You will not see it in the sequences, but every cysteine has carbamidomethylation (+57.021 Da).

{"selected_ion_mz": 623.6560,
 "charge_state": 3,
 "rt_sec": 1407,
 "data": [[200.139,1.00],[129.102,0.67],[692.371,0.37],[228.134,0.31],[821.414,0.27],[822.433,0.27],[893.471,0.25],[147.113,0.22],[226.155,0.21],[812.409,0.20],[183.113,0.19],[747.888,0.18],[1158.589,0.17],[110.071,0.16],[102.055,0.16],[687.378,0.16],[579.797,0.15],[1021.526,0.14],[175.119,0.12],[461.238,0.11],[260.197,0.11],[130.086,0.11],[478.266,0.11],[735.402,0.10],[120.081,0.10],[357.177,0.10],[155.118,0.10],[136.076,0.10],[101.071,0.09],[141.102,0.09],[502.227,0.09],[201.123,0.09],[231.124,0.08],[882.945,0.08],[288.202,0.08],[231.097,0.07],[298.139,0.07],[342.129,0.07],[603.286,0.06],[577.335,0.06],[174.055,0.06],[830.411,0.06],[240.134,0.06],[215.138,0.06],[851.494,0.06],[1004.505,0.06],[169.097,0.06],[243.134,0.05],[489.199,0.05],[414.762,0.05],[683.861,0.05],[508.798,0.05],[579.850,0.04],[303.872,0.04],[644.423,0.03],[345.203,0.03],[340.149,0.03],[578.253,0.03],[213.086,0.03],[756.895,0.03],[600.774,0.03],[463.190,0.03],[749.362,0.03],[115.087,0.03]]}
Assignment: NLEEPKHQASGTVW(+31.99)LK
Probability: 90%
Runners-up: none close
Chemical formula: C82H129N23O27
Theoretical neutral mass: 1867.9428 Da
Precursor mass error: +1.8 ppm
Intensity explained: 77%
Cleavages seen: 12 of 15
Source protein: Integrin alpha-7 (ITGA7, Q13683)
Position in protein: 593-608
Organism: Homo sapiens
Neutral mass: 1867.946 Da
Residues the ladder does not order: N1-L2, P5-K6, G11-T12
Fragment annotation: 147.113 (y1+), 260.197 (y2+), 478.266 (y3+), 577.335 (y4+), 735.402 (y6+), 822.433 (y7+), 893.471 (y8+), 1021.526 (y9+), 1158.589 (y10+), 579.797 (y10++), 692.371 (y12++), 756.895 (y13++), 821.414 (y14++), 228.134 (b2+), 357.177 (b3+), 129.102 (y1-H2O+), 130.086 (y1-NH3+), 461.238 (y3-NH3+), 231.124 (y3-NH3++), 1004.505 (y9-NH3+), 683.861 (y12-NH3++), 747.888 (y13-H2O++), 812.409 (y14-H2O++), 340.149 (b3-NH3+), 830.411 (b7-H2O+), 200.139 (a2+), 183.113 (internal TV-H2O), 201.123 (internal TV), 215.138 (internal LE-CO), 226.155 (internal PK), 243.134 (internal LE), 101.071 (Q immonium), 102.055 (E immonium), 110.071 (H immonium)

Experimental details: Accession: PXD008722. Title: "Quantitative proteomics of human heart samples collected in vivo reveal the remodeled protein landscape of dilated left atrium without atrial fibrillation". The specimen is from Homo sapiens. Digest: trypsin. Note that the data were acquired on Q Exactive with HCD fragmentation.